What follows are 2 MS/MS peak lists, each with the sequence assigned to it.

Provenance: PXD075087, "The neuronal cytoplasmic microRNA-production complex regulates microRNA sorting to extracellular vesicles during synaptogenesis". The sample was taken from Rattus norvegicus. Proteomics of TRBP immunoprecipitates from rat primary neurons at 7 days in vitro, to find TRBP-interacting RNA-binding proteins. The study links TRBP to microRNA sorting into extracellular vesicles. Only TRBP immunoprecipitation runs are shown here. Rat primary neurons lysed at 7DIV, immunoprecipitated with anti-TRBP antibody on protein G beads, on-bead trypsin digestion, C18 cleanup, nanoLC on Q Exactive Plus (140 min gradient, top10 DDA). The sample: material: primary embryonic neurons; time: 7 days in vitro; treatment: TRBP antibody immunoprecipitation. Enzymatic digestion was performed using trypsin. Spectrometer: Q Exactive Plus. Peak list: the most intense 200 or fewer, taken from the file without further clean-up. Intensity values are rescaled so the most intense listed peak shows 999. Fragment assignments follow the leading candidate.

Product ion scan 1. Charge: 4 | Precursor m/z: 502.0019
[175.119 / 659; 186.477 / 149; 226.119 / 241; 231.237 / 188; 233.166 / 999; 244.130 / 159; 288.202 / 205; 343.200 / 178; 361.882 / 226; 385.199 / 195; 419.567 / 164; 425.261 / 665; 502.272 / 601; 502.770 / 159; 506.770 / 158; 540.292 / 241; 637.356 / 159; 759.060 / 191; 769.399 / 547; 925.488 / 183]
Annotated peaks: a2 233.166, y3 425.261, y1 175.119, y6 769.399, y4 540.292, y2 288.202, y6++ 385.199, y8 925.488, int. DKV 343.200, b4-NH3++ 244.130, y9++ 506.770
Best hit: FIDKVC(+57.02)TESGVTQDHIR (prob. 0.90)
Share of listed intensity explained: 67% | Protein: SET binding factor 2 (Sbf2, A0A8I6A009) | Residues: 820-836 | Residues whose order the peaks leave open: F1-E8, G10-V11, T12-Q13

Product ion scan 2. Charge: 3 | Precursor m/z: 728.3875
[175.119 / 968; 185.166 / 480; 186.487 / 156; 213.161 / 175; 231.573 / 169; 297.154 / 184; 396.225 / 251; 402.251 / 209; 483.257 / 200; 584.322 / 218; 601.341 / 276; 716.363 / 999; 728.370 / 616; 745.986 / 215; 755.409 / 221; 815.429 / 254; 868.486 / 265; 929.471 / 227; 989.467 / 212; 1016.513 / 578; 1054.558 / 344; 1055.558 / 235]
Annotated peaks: y7 716.363, y1 175.119, y10 1016.513, int. VL-CO 185.166, b9 1054.558, y6 601.341, b7 868.486, y8 815.429, b9 M+1 1055.558, y9 929.471, b6 755.409, b10++ 584.322, y4 402.251, int. VL 213.161
Best hit: QLREEVLGELSNVDQAAGVR (prob. 0.99)
Share of listed intensity explained: 73% | Protein: Twinkle mtDNA helicase (Twnk, A0ABK0LFN5) | Residues: 373-392 | Residues whose order the peaks leave open: Q1-V6, G8-E9, Q15-A16, A17-V19